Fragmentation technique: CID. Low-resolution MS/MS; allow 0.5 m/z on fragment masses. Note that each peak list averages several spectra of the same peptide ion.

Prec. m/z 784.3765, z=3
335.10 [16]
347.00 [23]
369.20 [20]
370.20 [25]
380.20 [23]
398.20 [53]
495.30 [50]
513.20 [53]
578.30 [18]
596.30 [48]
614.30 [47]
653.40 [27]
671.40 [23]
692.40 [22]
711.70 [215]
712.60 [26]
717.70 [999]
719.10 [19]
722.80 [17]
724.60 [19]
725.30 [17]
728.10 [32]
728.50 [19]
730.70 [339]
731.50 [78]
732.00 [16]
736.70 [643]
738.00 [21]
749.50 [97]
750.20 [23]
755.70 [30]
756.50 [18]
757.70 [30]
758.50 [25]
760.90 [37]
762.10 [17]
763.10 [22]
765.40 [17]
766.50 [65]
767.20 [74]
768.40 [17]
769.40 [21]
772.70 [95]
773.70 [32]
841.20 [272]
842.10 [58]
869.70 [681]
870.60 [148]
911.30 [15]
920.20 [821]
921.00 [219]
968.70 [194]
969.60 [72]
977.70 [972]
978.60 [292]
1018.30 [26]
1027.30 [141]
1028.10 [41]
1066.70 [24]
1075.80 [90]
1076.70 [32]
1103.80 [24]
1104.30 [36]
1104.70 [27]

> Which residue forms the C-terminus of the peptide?
The residue is lysine (K).

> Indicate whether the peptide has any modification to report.
None.

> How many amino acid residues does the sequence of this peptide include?
Its length is 21 residues.

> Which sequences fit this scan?
SGGPVDTGPEYQQEVDRELFK
Match confidence: firm, 99%

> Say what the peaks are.
692.40 is y5 | 728.10 is y11^2 | 841.20 is y13^2 | 869.70 is y14^2 | 920.20 is y15^2 | 977.70 is y16^2 | 1027.30 is y17^2 | 1075.80 is y18^2 | 717.70 is y18^3 | 1104.30 is y19^2 | 736.70 is y19^3 | 398.20 is b5 | 513.20 is b6 | 614.30 is b7 | 671.40 is b8 | 772.70 is b15^2 | 968.70 is y16-H2O^2 | 749.50 is y20-H2O^3 | 380.20 is b5-H2O | 495.30 is b6-H2O | 596.30 is b7-H2O | 711.70 is y18-H2O^3 or y18-NH3^3

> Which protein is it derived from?
ATP synthase peripheral stalk subunit F6, mitochondrial (Atp5pf, P21571), residues 57 to 77.

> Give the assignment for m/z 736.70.
At m/z 736.70 the ion is y19^3, which denotes the last 19 residues (GPVDTGPEYQQEVDRELFK), charge 3+.

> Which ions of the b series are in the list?
b5, b6, b7, b8 and b15.